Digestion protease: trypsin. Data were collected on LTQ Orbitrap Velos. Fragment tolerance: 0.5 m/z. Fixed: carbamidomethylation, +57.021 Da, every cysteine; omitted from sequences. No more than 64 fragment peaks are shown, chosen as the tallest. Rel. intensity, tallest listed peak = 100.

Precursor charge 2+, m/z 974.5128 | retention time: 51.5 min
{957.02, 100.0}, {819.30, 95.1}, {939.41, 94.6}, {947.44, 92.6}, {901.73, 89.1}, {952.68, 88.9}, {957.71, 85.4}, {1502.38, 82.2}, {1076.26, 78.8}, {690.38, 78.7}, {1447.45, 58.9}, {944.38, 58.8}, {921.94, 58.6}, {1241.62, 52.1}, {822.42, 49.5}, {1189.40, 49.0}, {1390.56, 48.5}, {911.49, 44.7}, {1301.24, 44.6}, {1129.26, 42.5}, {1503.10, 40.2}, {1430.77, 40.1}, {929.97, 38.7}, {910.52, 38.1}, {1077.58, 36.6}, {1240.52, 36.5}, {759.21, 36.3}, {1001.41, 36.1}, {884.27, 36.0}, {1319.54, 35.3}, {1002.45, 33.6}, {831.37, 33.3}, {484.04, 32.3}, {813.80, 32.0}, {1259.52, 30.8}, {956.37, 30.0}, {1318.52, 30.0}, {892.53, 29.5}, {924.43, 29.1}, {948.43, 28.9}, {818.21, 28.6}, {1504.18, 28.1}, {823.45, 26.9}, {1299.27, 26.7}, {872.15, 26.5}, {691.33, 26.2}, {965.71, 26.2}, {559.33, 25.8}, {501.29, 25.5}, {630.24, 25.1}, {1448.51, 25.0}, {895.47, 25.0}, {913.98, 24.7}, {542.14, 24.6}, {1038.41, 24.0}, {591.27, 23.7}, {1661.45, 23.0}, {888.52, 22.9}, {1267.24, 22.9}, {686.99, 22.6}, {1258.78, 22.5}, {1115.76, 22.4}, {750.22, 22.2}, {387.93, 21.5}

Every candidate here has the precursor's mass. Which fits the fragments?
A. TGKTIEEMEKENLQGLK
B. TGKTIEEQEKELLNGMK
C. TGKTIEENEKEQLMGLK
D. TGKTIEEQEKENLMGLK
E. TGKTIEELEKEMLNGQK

E: TGKTIEELEKEMLNGQK.

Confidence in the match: confident
Matched peaks:
559.33  y5
690.38  y6
819.30  y7
947.44  y8
1076.26  y9
1189.40  y10
1318.52  y11
1447.45  y12
1661.45  y14
831.37  y14(2+)
895.47  y15(2+)
387.93  b4
630.24  b6
759.21  b7
872.15  b8
1001.41  b9
1129.26  b10
1502.38  b13
542.14  y5-NH3
484.04  b5-NH3
501.29  b5 or b9(2+)
691.33  y6 13C
948.43  y8 13C
1448.51  y12 13C